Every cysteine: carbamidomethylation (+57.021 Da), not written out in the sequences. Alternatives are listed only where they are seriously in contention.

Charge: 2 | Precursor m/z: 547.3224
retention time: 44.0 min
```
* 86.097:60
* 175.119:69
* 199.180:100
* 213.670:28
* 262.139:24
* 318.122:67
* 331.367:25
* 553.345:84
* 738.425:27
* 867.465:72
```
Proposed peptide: LIEGQPLPAR
Certainty: 90%
Modified residues: none
Chemical formula: C49H84N14O14
Share of listed intensity explained: 74%
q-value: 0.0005
Measured neutral mass: 1092.630 Da
Order taken from the database: G4-Q5, P6-A9
Identified fragments:
a(2): 199.180
y(5): 553.345
y(8): 867.465
y(1): 175.119
imm(L/I): 86.097
y(7): 738.425

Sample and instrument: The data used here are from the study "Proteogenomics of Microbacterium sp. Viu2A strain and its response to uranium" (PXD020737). The sample was prepared from Microbacterium sp. Recorded for this sample: strain: Viu2A. Cleavage enzyme: trypsin. Measured on Q Exactive HF.